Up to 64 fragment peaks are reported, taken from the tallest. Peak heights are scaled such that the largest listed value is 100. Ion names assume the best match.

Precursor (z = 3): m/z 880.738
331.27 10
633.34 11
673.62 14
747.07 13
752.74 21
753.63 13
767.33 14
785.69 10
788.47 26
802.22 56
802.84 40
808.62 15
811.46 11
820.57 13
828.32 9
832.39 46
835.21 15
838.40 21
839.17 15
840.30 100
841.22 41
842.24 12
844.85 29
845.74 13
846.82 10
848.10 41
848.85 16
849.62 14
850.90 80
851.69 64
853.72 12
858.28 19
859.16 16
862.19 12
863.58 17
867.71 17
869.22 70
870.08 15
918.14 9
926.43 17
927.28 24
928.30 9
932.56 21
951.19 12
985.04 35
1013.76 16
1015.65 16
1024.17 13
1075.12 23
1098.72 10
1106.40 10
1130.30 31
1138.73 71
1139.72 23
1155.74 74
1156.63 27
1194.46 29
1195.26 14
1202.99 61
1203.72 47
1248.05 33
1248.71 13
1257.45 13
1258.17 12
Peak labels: y3 +LAK at 331.27; y13^2+ at 752.74; y15^2+ +GD at 838.40; y19^2+ at 1138.73; y21^3+ +HK at 848.10; b6 at 828.32; b12^2+ at 747.07; b19^2+ at 1155.74; b20^3+ +L at 808.62; b21^2+ +A at 1248.05; b21^3+ at 832.39; y7 or y20^3+ at 802.22; y20^2+ or b20-H2O^2+ at 1202.99
Hits:
- VHKE[Methyl]C[Carbamidomethyl]C[Carbamidomethyl]HGDLLEC[Carbamidomethyl]ADD[Methyl]RADLAK 0.20
- VHKE[Methyl]C[Carbamidomethyl]C[Carbamidomethyl]HGDLLE[Methyl]C[Carbamidomethyl]ADDRADLAK 0.15
- VHKE[Methyl]C[Carbamidomethyl]C[Carbamidomethyl]HGDLLEC[Carbamidomethyl]AD[Methyl]DRADLAK 0.15
- VHKE[Methyl]C[Carbamidomethyl]C[Carbamidomethyl]HGD[Methyl]LLEC[Carbamidomethyl]ADDRADLAK 0.05
The fragments leave the site open.
Measured neutral mass: 2639.192 Da

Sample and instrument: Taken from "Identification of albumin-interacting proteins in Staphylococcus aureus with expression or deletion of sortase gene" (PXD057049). This one is from Staphylococcus aureus. Sample details: genotype: srtA deletion; treatment: albumin bait; extract: albumin pull-down. The protease here was trypsin. The spectra come from LTQ Orbitrap Elite, and fragmentation was by CID. Expect fragment mass errors of up to 0.5 m/z.